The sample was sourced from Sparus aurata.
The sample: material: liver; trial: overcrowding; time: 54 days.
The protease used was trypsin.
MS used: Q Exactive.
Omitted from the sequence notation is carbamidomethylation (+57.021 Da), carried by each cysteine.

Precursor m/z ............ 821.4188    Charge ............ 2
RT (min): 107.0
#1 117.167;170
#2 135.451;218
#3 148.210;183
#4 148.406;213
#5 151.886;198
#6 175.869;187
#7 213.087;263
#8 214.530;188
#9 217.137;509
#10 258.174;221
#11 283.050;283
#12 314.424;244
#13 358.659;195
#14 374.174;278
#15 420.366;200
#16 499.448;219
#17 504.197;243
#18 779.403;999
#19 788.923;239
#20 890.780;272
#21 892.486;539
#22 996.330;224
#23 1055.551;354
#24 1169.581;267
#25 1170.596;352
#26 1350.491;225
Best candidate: LMEVNYLGSVYPTR [high, 90%]
PTMs: none
Formula: C74H116N18O22S
Calculated mass: 1640.8232 Da
Precursor mass error: -0.1 ppm
Source protein: 3-dehydrosphinganine reductase (KDSR, A0A671YY09)
Annotation:
217.137 a2
374.174 b3
779.403 y7
892.486 y8
1055.551 y9
1169.581 y10